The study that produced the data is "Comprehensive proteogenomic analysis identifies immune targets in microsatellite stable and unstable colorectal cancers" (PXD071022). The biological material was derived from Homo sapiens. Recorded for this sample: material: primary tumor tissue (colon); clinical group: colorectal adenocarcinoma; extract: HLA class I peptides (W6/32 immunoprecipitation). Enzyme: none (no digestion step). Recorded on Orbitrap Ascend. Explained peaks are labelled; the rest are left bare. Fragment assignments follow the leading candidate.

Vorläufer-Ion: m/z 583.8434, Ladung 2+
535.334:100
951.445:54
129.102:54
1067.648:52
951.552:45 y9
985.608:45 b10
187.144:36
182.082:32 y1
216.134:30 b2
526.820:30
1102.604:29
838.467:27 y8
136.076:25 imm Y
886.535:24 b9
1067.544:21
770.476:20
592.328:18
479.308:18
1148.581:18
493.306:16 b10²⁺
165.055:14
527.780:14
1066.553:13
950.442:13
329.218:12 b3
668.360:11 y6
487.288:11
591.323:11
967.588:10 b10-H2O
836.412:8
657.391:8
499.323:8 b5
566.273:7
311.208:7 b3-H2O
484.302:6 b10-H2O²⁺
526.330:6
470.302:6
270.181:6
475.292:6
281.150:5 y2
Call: SKLGIKATSVY (confident)
Mods: none | Bond coverage: 5 of 10